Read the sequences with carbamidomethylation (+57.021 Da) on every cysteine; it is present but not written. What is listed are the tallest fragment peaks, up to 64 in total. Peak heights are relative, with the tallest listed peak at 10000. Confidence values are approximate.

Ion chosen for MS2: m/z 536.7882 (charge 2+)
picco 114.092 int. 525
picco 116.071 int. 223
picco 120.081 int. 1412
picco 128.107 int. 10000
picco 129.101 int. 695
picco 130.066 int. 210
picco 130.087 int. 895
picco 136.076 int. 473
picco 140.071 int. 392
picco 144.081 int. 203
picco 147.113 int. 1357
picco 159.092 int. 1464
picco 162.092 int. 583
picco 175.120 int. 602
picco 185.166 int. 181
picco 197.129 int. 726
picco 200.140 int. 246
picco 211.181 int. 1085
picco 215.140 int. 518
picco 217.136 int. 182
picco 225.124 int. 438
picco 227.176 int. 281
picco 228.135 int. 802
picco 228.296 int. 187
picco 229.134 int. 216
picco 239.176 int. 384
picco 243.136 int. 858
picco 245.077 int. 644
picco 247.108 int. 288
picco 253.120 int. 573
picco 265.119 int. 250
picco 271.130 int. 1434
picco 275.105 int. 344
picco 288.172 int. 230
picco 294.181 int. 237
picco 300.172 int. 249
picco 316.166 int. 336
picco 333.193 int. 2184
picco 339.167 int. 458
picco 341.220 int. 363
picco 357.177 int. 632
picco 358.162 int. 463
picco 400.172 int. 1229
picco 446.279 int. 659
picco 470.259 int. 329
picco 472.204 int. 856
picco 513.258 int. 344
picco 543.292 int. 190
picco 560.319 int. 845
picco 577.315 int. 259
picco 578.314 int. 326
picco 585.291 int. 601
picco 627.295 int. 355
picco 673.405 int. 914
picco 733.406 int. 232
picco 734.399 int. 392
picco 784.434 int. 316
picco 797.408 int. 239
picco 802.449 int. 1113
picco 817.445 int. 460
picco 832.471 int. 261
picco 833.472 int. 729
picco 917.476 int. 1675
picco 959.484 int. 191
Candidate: [Acetyl]-LDELNLWK
Estimated probability: 0.85
Chemical formula: C50H77N11O15; Precursor error: +1.7 ppm; Intensity explained: 70%; Bond coverage: 7 of 7; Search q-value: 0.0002; Species: Bombyx mori
Assignments:
picco 114.092 int. 525 [n/a]
picco 116.071 int. 223 [n/a]
picco 120.081 int. 1412 [n/a]
picco 128.107 int. 10000 [a1]
picco 129.101 int. 695 [y1-H2O]
picco 130.066 int. 210 [n/a]
picco 130.087 int. 895 [y1-NH3]
picco 136.076 int. 473 [n/a]
picco 140.071 int. 392 [n/a]
picco 144.081 int. 203 [n/a]
picco 147.113 int. 1357 [y1]
picco 159.092 int. 1464 [W immonium]
picco 162.092 int. 583 [n/a]
picco 175.120 int. 602 [n/a]
picco 185.166 int. 181 [n/a]
picco 197.129 int. 726 [n/a]
picco 200.140 int. 246 [LN-CO internal]
picco 211.181 int. 1085 [n/a]
picco 215.140 int. 518 [n/a]
picco 217.136 int. 182 [n/a]
picco 225.124 int. 438 [n/a]
picco 227.176 int. 281 [n/a]
picco 228.135 int. 802 [LN internal]
picco 228.296 int. 187 [n/a]
picco 229.134 int. 216 [n/a]
picco 239.176 int. 384 [n/a]
picco 243.136 int. 858 [a2]
picco 245.077 int. 644 [DE internal]
picco 247.108 int. 288 [n/a]
picco 253.120 int. 573 [b2-H2O]
picco 265.119 int. 250 [n/a]
picco 271.130 int. 1434 [b2]
picco 275.105 int. 344 [n/a]
picco 288.172 int. 230 [n/a]
picco 294.181 int. 237 [n/a]
picco 300.172 int. 249 [LW internal]
picco 316.166 int. 336 [y2-NH3]
picco 333.193 int. 2184 [y2]
picco 339.167 int. 458 [ELN-H2O internal]
picco 341.220 int. 363 [LNL internal]
picco 357.177 int. 632 [ELN internal]
picco 358.162 int. 463 [DEL internal]
picco 400.172 int. 1229 [b3]
picco 446.279 int. 659 [y3]
picco 470.259 int. 329 [ELNL internal]
picco 472.204 int. 856 [DELN internal]
picco 513.258 int. 344 [b4]
picco 543.292 int. 190 [y4-NH3]
picco 560.319 int. 845 [y4]
picco 577.315 int. 259 [n/a]
picco 578.314 int. 326 [n/a]
picco 585.291 int. 601 [n/a]
picco 627.295 int. 355 [b5]
picco 673.405 int. 914 [y5]
picco 733.406 int. 232 [n/a]
picco 734.399 int. 392 [n/a]
picco 784.434 int. 316 [y6-H2O]
picco 797.408 int. 239 [n/a]
picco 802.449 int. 1113 [y6]
picco 817.445 int. 460 [n/a]
picco 832.471 int. 261 [n/a]
picco 833.472 int. 729 [n/a]
picco 917.476 int. 1675 [y7]
picco 959.484 int. 191 [n/a]

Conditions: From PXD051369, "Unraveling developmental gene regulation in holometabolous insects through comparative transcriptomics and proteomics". Organism(s): Bombyx mori. Sample conditions: material: whole animal; time: pupa, day 3 post-pupation; stage: pupa. The enzyme used for digestion was trypsin. Acquired on Orbitrap Exploris 480 with HCD.